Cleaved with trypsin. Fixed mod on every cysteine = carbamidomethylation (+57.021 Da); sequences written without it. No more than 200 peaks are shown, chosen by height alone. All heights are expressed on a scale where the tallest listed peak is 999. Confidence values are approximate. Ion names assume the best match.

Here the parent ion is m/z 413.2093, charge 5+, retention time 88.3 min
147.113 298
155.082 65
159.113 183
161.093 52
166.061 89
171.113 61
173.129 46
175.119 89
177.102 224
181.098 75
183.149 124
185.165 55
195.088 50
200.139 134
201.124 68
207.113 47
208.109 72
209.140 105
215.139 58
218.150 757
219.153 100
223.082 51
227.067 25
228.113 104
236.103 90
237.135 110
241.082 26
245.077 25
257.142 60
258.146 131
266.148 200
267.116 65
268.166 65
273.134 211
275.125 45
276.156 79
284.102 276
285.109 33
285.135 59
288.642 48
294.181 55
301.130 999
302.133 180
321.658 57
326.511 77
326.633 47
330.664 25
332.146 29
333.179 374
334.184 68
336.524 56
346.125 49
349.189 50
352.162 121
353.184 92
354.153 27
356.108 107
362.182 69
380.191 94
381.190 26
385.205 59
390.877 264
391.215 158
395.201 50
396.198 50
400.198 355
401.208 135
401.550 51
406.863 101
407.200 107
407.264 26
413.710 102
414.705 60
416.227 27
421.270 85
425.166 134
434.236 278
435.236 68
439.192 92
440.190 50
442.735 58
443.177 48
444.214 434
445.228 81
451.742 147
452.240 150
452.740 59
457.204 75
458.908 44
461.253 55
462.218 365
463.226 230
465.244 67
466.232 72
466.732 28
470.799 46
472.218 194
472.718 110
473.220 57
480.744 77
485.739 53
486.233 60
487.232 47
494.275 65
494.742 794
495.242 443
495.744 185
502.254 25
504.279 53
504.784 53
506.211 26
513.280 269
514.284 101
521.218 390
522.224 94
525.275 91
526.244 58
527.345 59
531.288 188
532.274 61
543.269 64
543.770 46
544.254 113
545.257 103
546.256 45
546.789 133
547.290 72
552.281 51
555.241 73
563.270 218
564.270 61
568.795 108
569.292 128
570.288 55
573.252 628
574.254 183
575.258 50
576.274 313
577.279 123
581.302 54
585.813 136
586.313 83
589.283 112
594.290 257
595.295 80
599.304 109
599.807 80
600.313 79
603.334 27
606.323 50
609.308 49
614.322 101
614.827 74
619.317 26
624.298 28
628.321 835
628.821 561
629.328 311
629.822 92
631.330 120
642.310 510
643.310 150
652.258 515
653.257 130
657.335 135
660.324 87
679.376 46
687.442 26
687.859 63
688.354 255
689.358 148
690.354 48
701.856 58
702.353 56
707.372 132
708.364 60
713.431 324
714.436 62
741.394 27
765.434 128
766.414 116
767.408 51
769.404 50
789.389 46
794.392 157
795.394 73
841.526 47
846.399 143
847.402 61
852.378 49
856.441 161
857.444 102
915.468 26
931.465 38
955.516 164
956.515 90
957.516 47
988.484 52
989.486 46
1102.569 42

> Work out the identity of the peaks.
* 147.11 = y1
* 218.15 = y2
* 333.18 = y3
* 462.22 = y4
* 563.27 = y5
* 660.32 = y6
* 330.66 = y6++
* 353.18 = y17^5
* 301.13 = b2
* 400.20 = b3
* 544.25 = b5
* 657.34 = b6
* 794.39 = b7
* 466.23 = b8++
* 988.48 = b9
* 494.74 = b9++
* 543.27 = b10++
* 628.32 = b12++
* 701.86 = b13++
* 200.14 = y2-H2O
* 201.12 = y2-NH3
* 444.21 = y4-H2O
* 642.31 = y6-H2O
* 321.66 = y6-H2O++
* 846.40 = y8-H2O
* 526.24 = b5-H2O
* 485.74 = b9-H2O++
* 619.32 = b12-H2O++
* 273.13 = a2
* 155.08 = internal-GP
* 171.11 = internal-GL
* 195.09 = internal-HG
* 209.14 = internal-HV-CO
* 227.07 = internal-ED-H2O
* 237.14 = internal-HV
* 245.08 = internal-ED
* 258.15 = internal-SGL
* 268.17 = internal-GPI
* 275.13 = internal-HH
* 332.15 = internal-HHG
* 346.13 = internal-TED
* 381.19 = internal-HVSG
* 443.18 = internal-PTED
* 445.23 = internal-GLHH
* 219.15 = y2 iso1
* 302.13 = b2 iso1
* 334.18 = y3 iso1
* 463.23 = y4 iso1
* 466.73 = b8++ iso1
* 495.24 = b9++ iso1
* 495.74 = b9++ iso2
* 543.77 = b10++ iso1
* 564.27 = y5 iso1
* 628.82 = b12++ iso1
* 629.33 = b12++ iso2
* 643.31 = y6-H2O iso1
* 702.35 = b13++ iso1
* 795.39 = b7 iso1
* 847.40 = y8-H2O iso1
* 989.49 = b9 iso1

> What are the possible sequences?
YHVSGLHHGPIGFPTEDAK
Conf.: secure, 99%